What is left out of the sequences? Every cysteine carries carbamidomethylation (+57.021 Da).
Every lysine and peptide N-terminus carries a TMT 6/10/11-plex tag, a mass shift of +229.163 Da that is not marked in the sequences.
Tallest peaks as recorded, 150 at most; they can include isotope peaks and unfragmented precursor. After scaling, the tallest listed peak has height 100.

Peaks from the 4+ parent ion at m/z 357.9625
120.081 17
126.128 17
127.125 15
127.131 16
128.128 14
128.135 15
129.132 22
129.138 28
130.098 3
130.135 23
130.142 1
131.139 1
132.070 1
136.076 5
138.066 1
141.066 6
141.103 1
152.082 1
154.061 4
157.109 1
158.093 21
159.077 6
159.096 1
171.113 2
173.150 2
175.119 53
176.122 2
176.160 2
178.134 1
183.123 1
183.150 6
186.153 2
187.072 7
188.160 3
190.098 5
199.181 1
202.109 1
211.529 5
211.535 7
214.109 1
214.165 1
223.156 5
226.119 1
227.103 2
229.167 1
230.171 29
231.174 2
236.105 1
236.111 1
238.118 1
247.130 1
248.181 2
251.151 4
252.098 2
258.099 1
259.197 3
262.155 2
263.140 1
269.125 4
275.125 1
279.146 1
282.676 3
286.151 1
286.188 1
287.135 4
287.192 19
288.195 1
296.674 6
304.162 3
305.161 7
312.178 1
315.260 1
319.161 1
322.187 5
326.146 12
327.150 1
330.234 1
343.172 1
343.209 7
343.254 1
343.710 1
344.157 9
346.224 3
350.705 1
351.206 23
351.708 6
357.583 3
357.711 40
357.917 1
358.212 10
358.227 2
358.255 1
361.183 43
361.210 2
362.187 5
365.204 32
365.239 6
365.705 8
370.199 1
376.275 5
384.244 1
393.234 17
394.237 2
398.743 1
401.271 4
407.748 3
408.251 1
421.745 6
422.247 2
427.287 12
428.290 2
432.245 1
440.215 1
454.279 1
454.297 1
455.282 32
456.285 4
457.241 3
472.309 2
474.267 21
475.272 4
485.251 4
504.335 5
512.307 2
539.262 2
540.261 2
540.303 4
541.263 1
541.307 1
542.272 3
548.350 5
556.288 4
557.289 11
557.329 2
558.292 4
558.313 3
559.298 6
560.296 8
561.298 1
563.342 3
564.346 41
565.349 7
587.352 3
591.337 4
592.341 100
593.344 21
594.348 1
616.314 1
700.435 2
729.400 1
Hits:
- GPAHHLLLGER | 99%
Modifications: only the fixed ones; Calculated mass: 1427.8200 Da; Precursor mass error: +0.6 ppm; Explained intensity: 67%; Cleavages seen: 10 of 10; Protein: Nicotinate-nucleotide pyrophosphorylase [carboxylating] (Qprt, Q91X91); Position in protein: 92-102; Neutral mass: 1427.821 Da; Residues the ladder does not order: none
Fragment ions: 126.128 = tag reporter, 127.125 = tag reporter, 127.131 = tag reporter, 128.128 = tag reporter, 128.135 = tag reporter, 129.132 = tag reporter, 129.138 = tag reporter, 130.135 = tag reporter, 130.142 = tag reporter, 131.139 = tag reporter, 157.109 = y1-H2O+, 158.093 = y1-NH3+, 159.077 = internal-GE-CO, 159.096 = y1-NH3+ 13C, 171.113 = internal-LG, 175.119 = y1+, 176.122 = y1+ 13C, 187.072 = internal-GE, 223.156 = internal-HL-CO, 230.171 = intact tag, 231.174 = intact tag 13C, 247.130 = internal-HH-CO, 251.151 = internal-HL, 259.197 = a1+, 262.155 = y9++++, 275.125 = internal-HH, 286.151 = y2-H2O+, 287.135 = y2-NH3+, 287.192 = b1+, 288.195 = b1+ 13C, 296.674 = b4++, 304.162 = y2+, 343.172 = y3-H2O+, 344.157 = y3-NH3+, 361.183 = y3+, 362.187 = y3+ 13C, 365.204 = b5++, 365.705 = b5++ 13C, 384.244 = b2+, 421.745 = b6++, 422.247 = b6++ 13C, 427.287 = a3+, 428.290 = a3+ 13C, 455.282 = b3+, 456.285 = b3+ 13C, 457.241 = y4-NH3+, 474.267 = y4+, 475.272 = y4+ 13C, 563.342 = b9++, 564.346 = a4+, 565.349 = a4+ 13C, 587.352 = y5+, 592.341 = b4+, 593.344 = b4+ 13C, 594.348 = b4+ 13C2, 700.435 = y6+, 729.400 = b5+

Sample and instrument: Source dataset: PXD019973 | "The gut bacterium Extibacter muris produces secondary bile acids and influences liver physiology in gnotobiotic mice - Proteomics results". Sample origin: Mus musculus. The sample: material: liver. Protease: trypsin. Recorded on Q Exactive HF.